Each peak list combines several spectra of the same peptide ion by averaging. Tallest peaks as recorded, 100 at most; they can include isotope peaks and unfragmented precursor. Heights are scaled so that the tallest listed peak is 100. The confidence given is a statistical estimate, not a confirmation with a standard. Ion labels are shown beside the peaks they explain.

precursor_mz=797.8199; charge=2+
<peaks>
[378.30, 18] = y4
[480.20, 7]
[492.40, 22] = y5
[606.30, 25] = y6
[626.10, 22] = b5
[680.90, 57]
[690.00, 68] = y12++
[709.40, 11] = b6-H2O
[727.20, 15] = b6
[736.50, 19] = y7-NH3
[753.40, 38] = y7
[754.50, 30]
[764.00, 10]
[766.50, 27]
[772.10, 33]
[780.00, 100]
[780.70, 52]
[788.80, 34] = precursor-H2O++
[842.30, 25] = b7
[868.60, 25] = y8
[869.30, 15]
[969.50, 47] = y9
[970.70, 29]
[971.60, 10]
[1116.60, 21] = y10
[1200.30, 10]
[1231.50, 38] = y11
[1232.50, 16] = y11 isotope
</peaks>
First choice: SEFDM(+15.99)TDFNNSGSK (99%)
PTMs: oxidation on M5
Monoisotopic mass: 1593.6253 Da
Bonds covered: 9 of 13
Source protein: E3 ubiquitin-protein ligase ptr1 (ptr1, O13834)
Position in protein: 1084-1097
Protein's organism: Schizosaccharomyces pombe
Order not fixed by the main ion series: S1-E2, S11-K14

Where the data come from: Biological source: Schizosaccharomyces pombe. Fragmentation method: CID. MS2 resolution: low (0.5 m/z tolerance).